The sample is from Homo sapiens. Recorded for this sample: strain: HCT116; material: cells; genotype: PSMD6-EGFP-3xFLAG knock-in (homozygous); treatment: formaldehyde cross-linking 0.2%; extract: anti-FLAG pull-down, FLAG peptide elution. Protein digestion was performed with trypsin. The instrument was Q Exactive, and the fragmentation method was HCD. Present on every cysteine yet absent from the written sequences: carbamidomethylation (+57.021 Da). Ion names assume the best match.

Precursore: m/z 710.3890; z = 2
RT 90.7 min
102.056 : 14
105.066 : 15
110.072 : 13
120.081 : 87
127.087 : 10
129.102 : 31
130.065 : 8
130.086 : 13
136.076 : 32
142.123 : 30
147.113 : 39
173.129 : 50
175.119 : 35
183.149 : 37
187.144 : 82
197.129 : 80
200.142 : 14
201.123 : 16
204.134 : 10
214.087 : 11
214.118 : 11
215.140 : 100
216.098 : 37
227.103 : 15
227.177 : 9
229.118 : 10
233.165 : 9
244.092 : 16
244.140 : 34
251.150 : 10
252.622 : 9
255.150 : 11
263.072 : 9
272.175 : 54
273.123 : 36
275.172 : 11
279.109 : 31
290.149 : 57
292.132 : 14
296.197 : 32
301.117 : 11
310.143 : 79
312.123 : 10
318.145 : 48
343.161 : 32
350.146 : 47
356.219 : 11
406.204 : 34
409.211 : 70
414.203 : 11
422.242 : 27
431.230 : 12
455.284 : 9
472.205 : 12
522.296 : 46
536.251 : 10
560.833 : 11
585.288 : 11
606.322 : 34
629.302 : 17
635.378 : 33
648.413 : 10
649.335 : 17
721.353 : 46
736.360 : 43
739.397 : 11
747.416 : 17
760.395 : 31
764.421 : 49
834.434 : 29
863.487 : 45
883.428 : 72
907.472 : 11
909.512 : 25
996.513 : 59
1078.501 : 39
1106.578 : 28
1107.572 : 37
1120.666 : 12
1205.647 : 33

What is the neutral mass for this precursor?
Taking the proton mass 1.00728 off the m/z and then multiplying by 2 gives 1418.763 Da.

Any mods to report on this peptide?
Modified: yes (dioxidation on M11).

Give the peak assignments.
102.056 [imm(E)] | 129.102 [y1-H2O] | 130.086 [y1-NH3] | 147.113 [y1] | 187.144 [a2] | 197.129 [b2-H2O] | 215.140 [b2] | 292.132 [y2-H2O] | 296.197 [b3-H2O] | 310.143 [y2] | 343.161 [int VNE] | 356.219 [int ELL] | 409.211 [y3] | 455.284 [int VELL] | 472.205 [int NEVE] | 522.296 [y4] | 635.378 [y5] | 764.421 [y6] | 863.487 [y7] | 1106.578 [y9] | 1107.572 [y9 M+1] | 1205.647 [y10]

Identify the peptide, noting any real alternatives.
ITVNEVELLVM(+31.99)K (highly likely, 90%)

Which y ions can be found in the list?
y1, y2, y3, y4, y5, y6, y7, y9 and y10.

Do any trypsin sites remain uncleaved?
It has none.